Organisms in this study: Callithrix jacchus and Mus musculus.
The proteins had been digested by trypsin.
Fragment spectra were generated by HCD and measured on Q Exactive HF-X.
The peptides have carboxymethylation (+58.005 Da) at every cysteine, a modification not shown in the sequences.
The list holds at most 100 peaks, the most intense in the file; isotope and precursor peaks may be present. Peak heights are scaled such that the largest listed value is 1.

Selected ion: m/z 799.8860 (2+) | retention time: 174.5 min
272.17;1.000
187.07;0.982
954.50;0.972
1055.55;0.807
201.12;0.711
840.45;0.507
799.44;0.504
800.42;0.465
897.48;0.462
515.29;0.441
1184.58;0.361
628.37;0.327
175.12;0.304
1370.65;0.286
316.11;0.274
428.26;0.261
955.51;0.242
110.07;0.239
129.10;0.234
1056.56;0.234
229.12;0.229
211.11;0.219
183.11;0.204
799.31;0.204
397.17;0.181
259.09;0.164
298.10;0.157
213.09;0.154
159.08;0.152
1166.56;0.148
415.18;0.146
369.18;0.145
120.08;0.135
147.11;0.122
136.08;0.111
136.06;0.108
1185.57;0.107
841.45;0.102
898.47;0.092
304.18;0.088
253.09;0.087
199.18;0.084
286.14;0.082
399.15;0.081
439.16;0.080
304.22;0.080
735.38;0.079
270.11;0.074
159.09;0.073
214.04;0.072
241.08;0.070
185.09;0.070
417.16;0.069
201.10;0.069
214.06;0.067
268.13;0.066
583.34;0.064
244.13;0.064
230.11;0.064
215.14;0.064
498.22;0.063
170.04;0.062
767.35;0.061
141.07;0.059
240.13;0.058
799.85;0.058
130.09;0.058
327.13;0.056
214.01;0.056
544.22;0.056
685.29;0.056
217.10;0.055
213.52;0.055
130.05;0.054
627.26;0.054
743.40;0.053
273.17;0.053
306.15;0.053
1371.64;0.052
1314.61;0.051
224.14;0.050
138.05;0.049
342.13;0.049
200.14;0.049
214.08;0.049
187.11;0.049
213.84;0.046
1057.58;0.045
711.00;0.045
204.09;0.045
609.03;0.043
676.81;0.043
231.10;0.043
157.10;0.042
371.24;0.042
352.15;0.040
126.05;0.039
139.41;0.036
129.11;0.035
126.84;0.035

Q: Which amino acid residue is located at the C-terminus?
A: Residue: arginine (R).

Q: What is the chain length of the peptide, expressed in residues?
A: Peptide length = 16 residues.

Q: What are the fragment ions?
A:
y1: 175.12
y2: 272.17
y3: 371.24
y4: 428.26
y5: 515.29
y6: 628.37
y7: 743.40
y8: 840.45
y9: 897.48
y10: 954.50
y11: 1055.55
y12: 1184.58
y14: 1370.65
b2: 229.12
b3: 286.14
b4: 415.18
b5: 544.22
b2-H2O: 211.11
b3-H2O: 268.13
b4-H2O: 397.17
b6-H2O: 627.26
a2: 201.12
internal-VG-CO: 129.10
internal-TG-H2O: 141.07
internal-VG: 157.10
internal-TG: 159.08
internal-PD-CO: 185.09
internal-GE: 187.07
internal-PD: 213.09
internal-ET: 231.10
internal-EE-H2O: 241.08
internal-SGV: 244.13
internal-EE: 259.09
internal-GPD: 270.11
internal-GEE-H2O: 298.10
internal-GEE: 316.11
internal-GGPD: 327.13
y2 iso1: 273.17
y9 iso1: 898.47
y10 iso1: 955.51
y11 iso1: 1056.56

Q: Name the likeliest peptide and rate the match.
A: EVGEETGGPDLSGVPR
Match probability: 0.99
Not ruled out: none in contention

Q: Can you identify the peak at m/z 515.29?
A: That peak, m/z 515.29, is y5: the last 5 residues (SGVPR), charge 1+.

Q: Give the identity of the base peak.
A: The peak at m/z 272.17 is assigned to y2, which represents the last 2 residues (PR), charge 1+.